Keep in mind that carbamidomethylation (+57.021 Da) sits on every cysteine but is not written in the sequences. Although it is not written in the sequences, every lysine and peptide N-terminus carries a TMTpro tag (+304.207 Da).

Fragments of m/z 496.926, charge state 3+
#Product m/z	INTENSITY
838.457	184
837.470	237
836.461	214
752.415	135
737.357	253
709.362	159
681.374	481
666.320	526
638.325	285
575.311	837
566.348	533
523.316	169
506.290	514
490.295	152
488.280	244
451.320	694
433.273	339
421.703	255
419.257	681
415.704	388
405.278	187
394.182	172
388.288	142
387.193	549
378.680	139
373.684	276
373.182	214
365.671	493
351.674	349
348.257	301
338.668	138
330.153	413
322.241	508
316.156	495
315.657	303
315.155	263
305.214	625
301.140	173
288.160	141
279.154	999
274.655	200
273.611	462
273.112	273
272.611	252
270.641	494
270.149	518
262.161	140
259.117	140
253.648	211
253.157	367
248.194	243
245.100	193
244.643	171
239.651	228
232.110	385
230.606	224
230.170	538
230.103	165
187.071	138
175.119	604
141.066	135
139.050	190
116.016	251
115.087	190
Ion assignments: y1+ = 451.32, b1+ = 419.26, tag ion = 305.21, y2+ = 566.35, b3+ = 666.32, b2+ = 506.29, y3+ = 681.37, a3+ = 638.33, b4+ = 737.36, b2-H2O+ = 488.28, a4+ = 709.36, y4+ = 752.42
Proposed peptides:
* NSCAADDK, probability 0.99
Modifications: only the fixed ones
Theoretical neutral mass: 1487.7535 Da
Share of listed intensity explained: 25%
Source protein: Glycine amidinotransferase, mitochondrial (GATM, P50440)
Protein's organism: Homo sapiens
Neutral mass: 1487.756 Da
Order not shown by the fragments: none

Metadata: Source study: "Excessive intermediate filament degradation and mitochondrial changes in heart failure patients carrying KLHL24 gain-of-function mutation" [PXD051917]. The material is from Homo sapiens. Protein cleavage by trypsin. MS2 spectra: HCD, acquired on Orbitrap Exploris 480.